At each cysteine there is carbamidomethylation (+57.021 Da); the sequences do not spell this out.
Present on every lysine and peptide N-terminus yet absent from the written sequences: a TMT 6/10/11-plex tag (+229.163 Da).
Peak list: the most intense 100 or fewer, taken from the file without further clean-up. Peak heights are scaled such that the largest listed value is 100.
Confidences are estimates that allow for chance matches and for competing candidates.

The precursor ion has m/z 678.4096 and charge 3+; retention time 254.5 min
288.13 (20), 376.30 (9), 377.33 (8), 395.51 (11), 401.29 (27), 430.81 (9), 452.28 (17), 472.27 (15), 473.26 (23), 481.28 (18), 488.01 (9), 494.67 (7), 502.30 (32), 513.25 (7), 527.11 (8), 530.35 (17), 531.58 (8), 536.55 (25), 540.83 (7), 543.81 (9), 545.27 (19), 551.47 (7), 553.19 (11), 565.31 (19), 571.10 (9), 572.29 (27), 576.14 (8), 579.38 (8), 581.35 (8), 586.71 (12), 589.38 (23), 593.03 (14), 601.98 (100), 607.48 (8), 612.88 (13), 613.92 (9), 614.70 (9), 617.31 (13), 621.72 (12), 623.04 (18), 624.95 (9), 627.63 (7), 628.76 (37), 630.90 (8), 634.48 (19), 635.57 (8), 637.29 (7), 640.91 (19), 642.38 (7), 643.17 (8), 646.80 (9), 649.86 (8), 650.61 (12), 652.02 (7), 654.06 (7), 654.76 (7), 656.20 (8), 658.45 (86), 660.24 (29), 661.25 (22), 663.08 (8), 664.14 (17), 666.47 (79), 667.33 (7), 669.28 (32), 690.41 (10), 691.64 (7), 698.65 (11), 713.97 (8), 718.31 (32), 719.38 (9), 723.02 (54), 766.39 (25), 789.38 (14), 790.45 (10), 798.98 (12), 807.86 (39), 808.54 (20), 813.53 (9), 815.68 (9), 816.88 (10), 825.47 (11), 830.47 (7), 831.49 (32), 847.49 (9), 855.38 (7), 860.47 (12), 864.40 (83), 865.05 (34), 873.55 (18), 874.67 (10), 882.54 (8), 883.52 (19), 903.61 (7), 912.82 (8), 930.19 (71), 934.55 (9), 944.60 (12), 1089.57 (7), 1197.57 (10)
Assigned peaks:
ion	m/z
y2+	288.13
y3+	401.29
y8++	473.26
y4+	502.30
b8++	545.27
y5-NH3+	572.29
y5+	589.38
b9-H2O++	593.03
b9++	601.98
y11++	623.04
b10++	658.45
b4+	690.41
y6+	718.31
y6+ isotope	719.38
b11++	723.02
b12++	766.39
b13-H2O++	807.86
b13++	816.88
y7+	831.49
b6+	860.47
b14-H2O++	864.40
b14++	873.55
b15++	930.19
y8+	944.60
b8+	1089.57
Candidate: FTIVVATQLLESTLLR
Confidence: very strong, 99%
Modifications: only the fixed ones; Formula: C91[13C]4H162N21[15N]O26; Theoretical neutral mass: 2032.2135 Da; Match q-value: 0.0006; Observed mass: 2032.207 Da; Order not shown by the fragments: F1-V4, T7-Q8

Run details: The origin of the sample is Rattus norvegicus. Experimental condition: strain: Han Wistar (RjHan:WI); time: 12 weeks on diet; diet: CDAA and CSAA animals mixed in one TMT plex. Proteins were proteolysed with trypsin. Spectra from Orbitrap Fusion Lumos, fragmentation method CID. MS2 resolution: low (0.5 m/z tolerance).